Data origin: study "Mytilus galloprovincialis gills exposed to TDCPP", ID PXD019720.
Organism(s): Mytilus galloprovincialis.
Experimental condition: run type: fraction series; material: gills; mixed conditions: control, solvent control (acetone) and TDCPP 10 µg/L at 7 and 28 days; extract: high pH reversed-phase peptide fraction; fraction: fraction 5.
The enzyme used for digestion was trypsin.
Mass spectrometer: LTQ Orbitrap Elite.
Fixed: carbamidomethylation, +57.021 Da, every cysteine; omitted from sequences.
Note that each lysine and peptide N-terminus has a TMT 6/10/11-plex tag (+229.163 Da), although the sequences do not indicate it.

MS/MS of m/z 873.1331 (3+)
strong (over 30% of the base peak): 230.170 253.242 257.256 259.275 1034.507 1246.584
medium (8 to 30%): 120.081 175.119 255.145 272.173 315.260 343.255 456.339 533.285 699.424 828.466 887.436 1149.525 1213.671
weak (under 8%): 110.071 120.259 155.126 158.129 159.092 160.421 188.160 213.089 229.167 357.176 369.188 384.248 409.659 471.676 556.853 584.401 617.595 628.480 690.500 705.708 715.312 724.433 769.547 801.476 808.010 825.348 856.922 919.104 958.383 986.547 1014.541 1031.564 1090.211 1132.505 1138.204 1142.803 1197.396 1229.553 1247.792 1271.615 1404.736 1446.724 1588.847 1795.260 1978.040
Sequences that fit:
  ILQDEWKPDFGPAEFNPR - 0.99
Modified residues: only the fixed ones | Molecular formula: C116[13C]8H183N27[15N]2O33 | Theoretical neutral mass: 2616.3742 Da | Mass error: +1.2 ppm | Matched intensity: 56% | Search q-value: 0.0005 | Organism: Mytilus galloprovincialis
Ion assignments:
120.08: imm. F
159.09: imm. W
175.12: y1
213.09: internal PD
230.17: whole tag
255.15: y2-NH3
272.17: y2
315.26: a1
343.26: b1
357.18: internal LQD
369.19: y3-NH3
456.34: b2
533.29: y4
584.40: b3
699.42: b4
828.47: b5
887.44: y8
986.55: a6
1014.54: b6
1034.51: y9
1132.51: y10-NH3
1149.53: y10
1229.55: y11-NH3
1246.58: y11